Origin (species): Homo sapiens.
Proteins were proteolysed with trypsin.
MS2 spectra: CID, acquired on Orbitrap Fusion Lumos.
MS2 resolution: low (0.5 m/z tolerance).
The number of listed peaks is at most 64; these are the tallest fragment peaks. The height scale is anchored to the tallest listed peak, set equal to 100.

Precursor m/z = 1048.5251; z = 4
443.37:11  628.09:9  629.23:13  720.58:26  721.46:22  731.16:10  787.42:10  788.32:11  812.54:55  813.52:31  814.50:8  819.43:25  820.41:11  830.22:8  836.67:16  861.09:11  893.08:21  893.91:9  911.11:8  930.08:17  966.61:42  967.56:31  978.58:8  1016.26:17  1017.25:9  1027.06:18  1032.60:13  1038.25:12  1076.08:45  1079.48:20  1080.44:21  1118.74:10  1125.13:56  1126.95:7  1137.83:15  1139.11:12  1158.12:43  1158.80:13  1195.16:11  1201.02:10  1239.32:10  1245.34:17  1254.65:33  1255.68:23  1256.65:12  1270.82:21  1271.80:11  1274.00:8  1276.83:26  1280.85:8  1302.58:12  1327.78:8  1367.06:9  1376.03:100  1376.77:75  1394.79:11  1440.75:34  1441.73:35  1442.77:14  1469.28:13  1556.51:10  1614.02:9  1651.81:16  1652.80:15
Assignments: 812.54 is b5 | 813.52 is b5 isotope | 819.43 is y7 | 820.41 is y7 isotope | 966.61 is y8 | 967.56 is y8 isotope | 978.58 is b7-H2O | 1079.48 is y9 | 1254.65 is b9 | 1255.68 is b9 isotope | 1376.03 is y25(2+) | 1440.75 is b10 | 1556.51 is b26(2+) | 1651.81 is b12 | 1652.80 is b12 isotope
Suggested sequence: [+229.1629]-VLPC[+57.0215]IPSEEWPNPPTLQEAGLSHTEVLFVQDLTDE isolated at M+1
ID confidence: uncertain, 60%
Other contenders: [+229.1629]-VLPC[+57.0215]IPSEEWPN[+0.9840]PPTLQEAGLSHTEVLFVQDLTDE [outside chance, 15%]; [+229.1629]-VLPC[+57.0215]IPSEEWPNPPTLQ[+0.9840]EAGLSHTEVLFVQDLTDE [outside chance, 5%]
Organism: Homo sapiens
Neutral mass: 4190.071 Da (M+1 peak)